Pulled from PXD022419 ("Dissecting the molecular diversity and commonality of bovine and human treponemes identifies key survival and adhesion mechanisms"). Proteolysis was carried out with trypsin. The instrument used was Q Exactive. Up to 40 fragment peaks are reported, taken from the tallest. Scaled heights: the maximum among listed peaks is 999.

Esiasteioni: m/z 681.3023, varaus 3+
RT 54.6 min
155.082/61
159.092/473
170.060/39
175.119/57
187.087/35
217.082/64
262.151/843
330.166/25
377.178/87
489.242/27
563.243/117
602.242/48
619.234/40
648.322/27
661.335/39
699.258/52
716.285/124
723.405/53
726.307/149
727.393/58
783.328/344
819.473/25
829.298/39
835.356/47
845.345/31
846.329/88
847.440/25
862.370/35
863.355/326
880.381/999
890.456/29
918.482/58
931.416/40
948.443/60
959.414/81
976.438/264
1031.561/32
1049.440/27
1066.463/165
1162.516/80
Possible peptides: {"KDENDNFIWPGYGEN(+0.98)SR": 0.99}
Modified residues: deamidation on N15
Calculated mass: 2040.8813 Da
Precursor error: +1.8 ppm
Explained intensity: 89%
Backbone bonds with an ion: 12 of 16
Source protein: Phosphoenolpyruvate carboxykinase [GTP] (pckG, A0A0B7H049)
Observed mass: 2040.885 Da
Order taken from the database: K1-E3, N4-D5, G13-E14
Ions assigned: 155.08 internal PG; 159.09 W immonium; 175.12 y1; 187.09 b3 2+; 262.15 y2; 377.18 y3; 563.24 y5; 602.24 b5; 619.23 internal PGYGEN(+0.98); 699.26 b6-NH3; 716.29 b6; 726.31 y6; 783.33 y7; 835.36 a7; 845.35 b7-H2O; 846.33 b7-NH3; 862.37 y8-H2O; 863.36 b7; 880.38 y8; 948.44 a8; 959.41 b8-NH3; 976.44 b8; 1049.44 y9-NH3; 1066.46 y9; 1162.52 b9